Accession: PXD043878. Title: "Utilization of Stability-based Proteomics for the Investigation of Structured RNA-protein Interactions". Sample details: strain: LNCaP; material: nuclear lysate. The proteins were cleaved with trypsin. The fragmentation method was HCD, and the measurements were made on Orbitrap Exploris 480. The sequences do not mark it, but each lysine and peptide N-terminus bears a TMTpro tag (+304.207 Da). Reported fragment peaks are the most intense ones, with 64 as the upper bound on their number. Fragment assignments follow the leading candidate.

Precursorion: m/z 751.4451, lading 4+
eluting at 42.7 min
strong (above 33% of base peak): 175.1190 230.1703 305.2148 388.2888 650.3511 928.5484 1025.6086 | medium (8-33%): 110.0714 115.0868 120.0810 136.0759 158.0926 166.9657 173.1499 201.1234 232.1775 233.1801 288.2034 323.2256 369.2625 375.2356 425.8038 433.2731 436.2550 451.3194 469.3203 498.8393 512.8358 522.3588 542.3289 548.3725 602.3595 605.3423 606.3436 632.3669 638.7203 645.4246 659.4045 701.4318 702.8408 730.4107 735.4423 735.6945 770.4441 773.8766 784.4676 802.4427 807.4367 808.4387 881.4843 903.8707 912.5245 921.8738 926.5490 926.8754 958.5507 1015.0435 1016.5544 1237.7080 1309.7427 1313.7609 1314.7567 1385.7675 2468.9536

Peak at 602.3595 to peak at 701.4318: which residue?
Taking the difference yields 99.0723, in agreement with valine (V), residue mass 99.0684.

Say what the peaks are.
y1 +R: 175.12
y2 +L: 288.20
y3 +S: 375.24
y5 +NI: 602.36
y6 +V: 701.43
b1++ +K: 369.26
b2++ +I: 425.80
b3++ +S: 469.32
b4++ +S: 512.84
b10+++: 638.72
b16++: 1314.76
y1-NH3: 158.09
y7-CH4SO: 784.47
y8-CH4SO: 912.52
y9-CH4SO: 1025.61
precursor-CH4SO++++: 735.44
intact tag: 305.21
precursor-CH4SO++++ isotope: 735.69

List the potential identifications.
KISSPTGSKDLQM[Oxidation]VNISLR, confident, 99%

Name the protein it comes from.
Prohibitin-2 (PHB2, Q99623), residues 89 to 107.

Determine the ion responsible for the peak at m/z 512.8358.
At m/z 512.8358: b4++, corresponding to the first 4 residues (KISS), charge 2+.